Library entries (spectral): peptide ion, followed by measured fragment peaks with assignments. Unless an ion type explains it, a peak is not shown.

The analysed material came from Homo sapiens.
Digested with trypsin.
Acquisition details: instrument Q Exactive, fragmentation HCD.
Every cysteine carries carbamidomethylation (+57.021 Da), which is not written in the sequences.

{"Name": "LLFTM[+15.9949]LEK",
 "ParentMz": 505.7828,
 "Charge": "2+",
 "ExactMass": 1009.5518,
 "mass_to_charge": [120.081,129.102,130.086,147.112,199.180,227.175,249.121,276.154,389.239,396.158,472.274,536.274,573.322,637.320,720.387,784.388,833.473,897.469],
 "I": [41,10,7,14,100,25,5,7,10,7,8,6,12,15,47,40,7,6],
 "label": ["imm F","y1-H2O","y1-NH3","y1","a2","b2","internal FT","y2","y3","internal FTM[+15.9949]","y4-CH4SO","y4","y5-CH4SO","y5","y6-CH4SO","y6","y7-CH4SO","y7"]}
Chance of being right: 99%

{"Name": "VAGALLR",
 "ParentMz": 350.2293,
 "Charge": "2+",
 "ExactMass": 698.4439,
 "mass_to_charge": [112.087,143.118,157.109,158.092,171.112,175.119,200.103,242.149,271.176,288.202,401.285,472.322,529.345,600.381],
 "I": [9,78,7,17,28,55,14,18,19,19,10,7,98,100],
 "label": ["imm R-NH3","a2","y1-H2O","y1-NH3","b2","y1","internal AGA","internal GAL","y2-NH3","y2","y3","y4","y5","y6"]}
Chance of being right: 99%